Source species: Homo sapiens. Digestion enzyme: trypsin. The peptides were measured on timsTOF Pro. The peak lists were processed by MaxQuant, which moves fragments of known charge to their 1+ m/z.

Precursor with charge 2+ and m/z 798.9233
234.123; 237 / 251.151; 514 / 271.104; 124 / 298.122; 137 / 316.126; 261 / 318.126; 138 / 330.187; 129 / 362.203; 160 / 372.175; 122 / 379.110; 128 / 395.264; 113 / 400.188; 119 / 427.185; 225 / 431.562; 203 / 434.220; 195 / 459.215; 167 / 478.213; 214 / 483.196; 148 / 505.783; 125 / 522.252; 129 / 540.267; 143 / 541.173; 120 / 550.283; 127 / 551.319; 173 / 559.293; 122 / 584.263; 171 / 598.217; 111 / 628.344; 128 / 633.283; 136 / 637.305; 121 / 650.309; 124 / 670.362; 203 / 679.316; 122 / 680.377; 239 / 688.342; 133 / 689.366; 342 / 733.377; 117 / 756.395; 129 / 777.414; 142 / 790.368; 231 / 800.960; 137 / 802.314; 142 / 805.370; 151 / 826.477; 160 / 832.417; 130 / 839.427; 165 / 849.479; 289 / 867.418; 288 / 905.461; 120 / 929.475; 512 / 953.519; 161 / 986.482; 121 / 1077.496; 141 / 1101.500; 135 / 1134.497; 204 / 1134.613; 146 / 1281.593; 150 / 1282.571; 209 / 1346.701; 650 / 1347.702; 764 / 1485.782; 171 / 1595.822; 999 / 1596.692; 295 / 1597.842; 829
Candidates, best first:
  LHPDDVAGIQALYGK [strong]
Theoretical neutral mass: 1595.8308 Da
Cleavages seen: 6 of 14
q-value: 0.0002
From protein: Matrix metalloproteinase-19 (MMP19, Q99542)
Protein positions: 243-257
Species: Homo sapiens
Measured neutral mass: 1595.832 Da
Peak labels: 551.319 y5 | 849.479 y8 | 1134.613 y11 | 1346.701 y13 | 251.151 b2 | 805.370 b8 | 559.293 b11 2+ | 733.377 y14-H2O 2+ | 330.187 b3-H2O | 550.283 b11-H2O 2+ | 688.342 b13-H2O 2+ | 1347.702 y13 isotope